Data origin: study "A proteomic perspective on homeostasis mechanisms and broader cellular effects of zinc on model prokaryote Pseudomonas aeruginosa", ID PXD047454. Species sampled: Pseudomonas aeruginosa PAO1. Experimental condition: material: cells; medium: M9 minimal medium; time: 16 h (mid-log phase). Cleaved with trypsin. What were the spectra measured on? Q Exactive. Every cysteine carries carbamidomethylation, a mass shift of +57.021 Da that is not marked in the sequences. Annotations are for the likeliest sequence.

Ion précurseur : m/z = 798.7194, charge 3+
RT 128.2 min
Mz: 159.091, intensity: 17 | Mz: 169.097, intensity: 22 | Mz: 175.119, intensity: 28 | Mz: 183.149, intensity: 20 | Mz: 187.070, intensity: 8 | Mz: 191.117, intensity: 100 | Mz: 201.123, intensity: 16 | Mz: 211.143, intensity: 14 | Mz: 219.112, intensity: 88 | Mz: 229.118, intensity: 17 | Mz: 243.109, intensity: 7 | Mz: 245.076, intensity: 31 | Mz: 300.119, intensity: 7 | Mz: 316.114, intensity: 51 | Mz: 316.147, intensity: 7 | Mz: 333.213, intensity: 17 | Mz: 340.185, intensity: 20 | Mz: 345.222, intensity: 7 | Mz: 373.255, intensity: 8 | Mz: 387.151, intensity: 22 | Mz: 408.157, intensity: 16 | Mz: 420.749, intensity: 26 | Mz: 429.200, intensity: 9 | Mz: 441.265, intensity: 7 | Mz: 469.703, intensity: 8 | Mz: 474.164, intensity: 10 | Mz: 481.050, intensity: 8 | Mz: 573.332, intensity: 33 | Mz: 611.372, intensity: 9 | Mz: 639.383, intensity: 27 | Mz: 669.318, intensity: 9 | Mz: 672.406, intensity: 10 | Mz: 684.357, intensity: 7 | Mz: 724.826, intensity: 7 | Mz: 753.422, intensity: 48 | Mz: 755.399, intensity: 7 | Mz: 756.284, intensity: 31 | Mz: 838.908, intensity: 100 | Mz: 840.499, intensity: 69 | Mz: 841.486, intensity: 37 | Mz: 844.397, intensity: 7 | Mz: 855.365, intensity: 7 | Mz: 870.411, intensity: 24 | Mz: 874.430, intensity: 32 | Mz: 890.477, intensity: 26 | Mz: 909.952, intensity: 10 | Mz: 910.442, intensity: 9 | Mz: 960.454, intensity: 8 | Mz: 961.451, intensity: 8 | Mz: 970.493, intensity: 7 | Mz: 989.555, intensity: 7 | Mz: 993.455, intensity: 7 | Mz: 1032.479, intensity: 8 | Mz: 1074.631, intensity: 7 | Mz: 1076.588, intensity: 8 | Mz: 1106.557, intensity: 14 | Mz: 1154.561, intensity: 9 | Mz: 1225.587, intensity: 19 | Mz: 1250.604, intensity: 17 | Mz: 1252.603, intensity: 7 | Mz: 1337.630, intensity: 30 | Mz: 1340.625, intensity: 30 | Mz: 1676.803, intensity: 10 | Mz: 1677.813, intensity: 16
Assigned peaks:
- 333.213: y3
- 684.357: y6
- 755.399: y7
- 870.411: y8
- 1106.557: y10
- 1250.604: y12
- 1337.630: y13
- 669.318: y13(2+)
- 1676.803: y16
- 838.908: y16(2+)
- 874.430: y17(2+)
- 909.952: y18(2+)
- 219.112: b2
- 724.826: y14-H2O(2+)
- 191.117: a2
- 316.114: int DEA
- 340.185: int PLE
- 387.151: int DEAA
- 429.200: int LDEA
- 1677.813: y16 isotope
Candidate: AFLDEAAPLESGSHVDATSYSVK
Estimated confidence: near certain
Runners-up: none close
PTMs: none; Calculated monoisotopic mass: 2393.1387 Da; Share of listed intensity explained: 45%; Organism: Pseudomonas aeruginosa; Residues whose order the peaks leave open: A1-F2, L3-E5, P8-E10, G12-S13, H14-V15, T18-Y20, S21-K23